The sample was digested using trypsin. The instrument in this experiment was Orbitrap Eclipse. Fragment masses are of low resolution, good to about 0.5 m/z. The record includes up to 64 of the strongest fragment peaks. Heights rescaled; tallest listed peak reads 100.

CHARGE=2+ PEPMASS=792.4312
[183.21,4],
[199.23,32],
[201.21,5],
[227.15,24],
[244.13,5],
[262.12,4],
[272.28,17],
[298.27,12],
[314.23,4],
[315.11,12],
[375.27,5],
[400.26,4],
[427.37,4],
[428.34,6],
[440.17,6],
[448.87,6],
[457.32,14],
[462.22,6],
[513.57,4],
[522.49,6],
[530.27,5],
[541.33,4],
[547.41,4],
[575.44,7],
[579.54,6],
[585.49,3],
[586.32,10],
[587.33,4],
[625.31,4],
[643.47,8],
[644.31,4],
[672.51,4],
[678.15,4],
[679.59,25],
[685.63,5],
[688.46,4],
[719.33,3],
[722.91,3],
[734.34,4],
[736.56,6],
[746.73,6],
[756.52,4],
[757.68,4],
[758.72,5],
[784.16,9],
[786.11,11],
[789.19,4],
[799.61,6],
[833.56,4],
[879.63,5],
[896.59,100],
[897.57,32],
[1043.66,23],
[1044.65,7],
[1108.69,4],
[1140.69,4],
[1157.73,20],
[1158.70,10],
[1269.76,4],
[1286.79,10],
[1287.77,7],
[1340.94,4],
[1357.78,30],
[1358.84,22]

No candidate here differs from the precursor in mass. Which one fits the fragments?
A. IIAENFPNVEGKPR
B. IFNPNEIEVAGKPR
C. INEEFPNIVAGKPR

Answer: A
Matching b and y ions: 21 for A, 6 for B and 4 for C.

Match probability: 0.99
Matched peaks: 272.28 y2+, 457.32 y4+, 586.32 y5+, 685.63 y6+, 799.61 y7+, 896.59 y8+, 448.87 y8++, 1043.66 y9+, 522.49 y9++, 1157.73 y10+, 579.54 y10++, 1286.79 y11+, 1357.78 y12+, 679.59 y12++, 227.15 b2+, 298.27 b3+, 427.37 b4+, 541.33 b5+, 688.46 b6+, 879.63 y8-NH3+, 1140.69 y10-NH3+, 1269.76 y11-NH3+, 199.23 a2+, 587.33 y5+ M+1, 897.57 y8+ M+1, 1044.65 y9+ M+1, 1158.70 y10+ M+1, 1287.77 y11+ M+1, 1358.84 y12+ M+1